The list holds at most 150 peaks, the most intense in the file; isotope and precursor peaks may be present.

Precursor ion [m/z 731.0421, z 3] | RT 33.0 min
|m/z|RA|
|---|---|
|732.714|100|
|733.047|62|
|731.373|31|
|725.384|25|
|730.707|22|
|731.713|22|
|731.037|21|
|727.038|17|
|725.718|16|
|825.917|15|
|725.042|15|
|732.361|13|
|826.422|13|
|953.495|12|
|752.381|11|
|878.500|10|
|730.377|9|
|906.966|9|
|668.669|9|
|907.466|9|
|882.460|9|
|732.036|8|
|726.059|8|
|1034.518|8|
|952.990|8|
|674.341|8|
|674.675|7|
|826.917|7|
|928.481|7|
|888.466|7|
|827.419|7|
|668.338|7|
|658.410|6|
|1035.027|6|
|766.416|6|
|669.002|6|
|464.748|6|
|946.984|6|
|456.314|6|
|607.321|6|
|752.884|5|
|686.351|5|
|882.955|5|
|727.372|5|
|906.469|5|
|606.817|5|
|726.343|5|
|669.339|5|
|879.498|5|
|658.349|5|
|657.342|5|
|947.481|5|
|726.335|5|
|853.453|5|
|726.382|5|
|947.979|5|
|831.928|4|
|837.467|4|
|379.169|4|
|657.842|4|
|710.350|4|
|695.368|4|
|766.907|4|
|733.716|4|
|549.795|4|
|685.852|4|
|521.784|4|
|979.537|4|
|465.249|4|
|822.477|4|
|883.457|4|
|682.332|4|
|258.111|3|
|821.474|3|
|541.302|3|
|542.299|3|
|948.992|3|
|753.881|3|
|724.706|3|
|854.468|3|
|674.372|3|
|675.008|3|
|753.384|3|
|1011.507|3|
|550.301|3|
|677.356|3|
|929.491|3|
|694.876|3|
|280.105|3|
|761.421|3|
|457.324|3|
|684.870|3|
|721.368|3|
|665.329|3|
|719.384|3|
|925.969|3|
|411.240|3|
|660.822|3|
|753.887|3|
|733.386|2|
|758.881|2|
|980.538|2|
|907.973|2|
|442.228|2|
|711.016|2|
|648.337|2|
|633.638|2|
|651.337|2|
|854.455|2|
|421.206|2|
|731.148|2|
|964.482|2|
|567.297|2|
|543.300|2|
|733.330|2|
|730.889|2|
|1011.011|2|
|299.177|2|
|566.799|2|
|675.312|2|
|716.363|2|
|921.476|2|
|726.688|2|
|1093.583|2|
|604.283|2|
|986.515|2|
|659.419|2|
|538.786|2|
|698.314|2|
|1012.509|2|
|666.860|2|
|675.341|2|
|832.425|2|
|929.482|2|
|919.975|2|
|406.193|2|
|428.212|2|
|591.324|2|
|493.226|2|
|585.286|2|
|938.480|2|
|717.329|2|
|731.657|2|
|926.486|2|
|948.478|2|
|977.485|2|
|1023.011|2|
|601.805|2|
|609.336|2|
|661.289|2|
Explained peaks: 694.88: y13^2, 752.38: y14^2 +D, 825.92: y15^2 +F, 882.46: y16^2 +L, 946.98: y17^2 +E, 1011.01: y18^2 +Q, 674.34: y18^3, 299.18: b3 +VAQ, 428.21: b4 +E, 541.30: b5 +L, 716.36: b13^2, 1023.01: b19^2, 686.35: y13-NH3^2, 938.48: y17-NH3^2, 725.04: parent-H2O^3, 674.68: y18^3 M+1, 675.01: y18^3 M+2, 675.34: y18^3 M+3, 752.88: y14^2 M+1, 753.38: y14^2 M+2, 753.88: y14^2 M+3, 753.89: y14^2 M+3, 826.42: y15^2 M+1, 826.92: y15^2 M+2, 827.42: y15^2 M+3, 882.96: y16^2 M+1, 883.46: y16^2 M+2, 947.48: y17^2 M+1, 947.98: y17^2 M+2, 948.48: y17^2 M+3, 1011.51: y18^2 M+1
Candidate: VAQELFDGKLNSESDVLQAK
Match confidence: good
PTMs: none
Precursor mass error: -5.6 ppm
Backbone bonds with an ion: 8 of 19
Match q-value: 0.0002

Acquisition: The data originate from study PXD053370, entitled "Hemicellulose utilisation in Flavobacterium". Sample origin: Flavobacterium sp. F52. The sample: material: whole cells; medium: minimal A medium with glucose. Cleaved with trypsin. Acquisition instrument: Orbitrap Fusion.